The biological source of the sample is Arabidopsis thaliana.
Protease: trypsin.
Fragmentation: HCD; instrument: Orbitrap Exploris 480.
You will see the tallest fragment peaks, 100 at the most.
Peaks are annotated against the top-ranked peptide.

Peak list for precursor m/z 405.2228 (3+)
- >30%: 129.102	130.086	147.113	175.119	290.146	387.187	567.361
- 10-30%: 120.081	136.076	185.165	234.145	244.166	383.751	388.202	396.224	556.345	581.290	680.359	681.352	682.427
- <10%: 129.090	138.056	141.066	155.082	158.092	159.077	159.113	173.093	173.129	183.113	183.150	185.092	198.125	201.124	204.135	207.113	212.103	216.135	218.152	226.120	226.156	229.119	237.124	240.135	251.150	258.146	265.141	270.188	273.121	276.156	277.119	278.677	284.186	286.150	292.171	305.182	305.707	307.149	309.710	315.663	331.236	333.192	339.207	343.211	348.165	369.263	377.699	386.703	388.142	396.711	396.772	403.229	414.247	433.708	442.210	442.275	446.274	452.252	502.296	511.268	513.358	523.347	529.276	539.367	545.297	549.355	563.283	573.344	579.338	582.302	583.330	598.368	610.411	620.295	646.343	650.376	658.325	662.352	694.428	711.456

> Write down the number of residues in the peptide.
It has 10 residues.

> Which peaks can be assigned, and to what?
m/z 129.10: y1-18
m/z 130.09: y1-17
m/z 147.11: y1
m/z 201.12: y2-17
m/z 218.15: y2
m/z 265.14: b4^2
m/z 278.68: y5^2
m/z 331.24: y3
m/z 414.25: b3
m/z 433.71: b7-17^2
m/z 511.27: b4-18
m/z 529.28: b4
m/z 556.35: y5
m/z 658.33: b5

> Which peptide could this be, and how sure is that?
RKEDEPQLAK
Assignment confidence: very high

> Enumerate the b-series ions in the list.
b3, b4 and b5.

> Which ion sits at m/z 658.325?
m/z 658.325 is b5: the first 5 residues (RKEDE), charge 1+.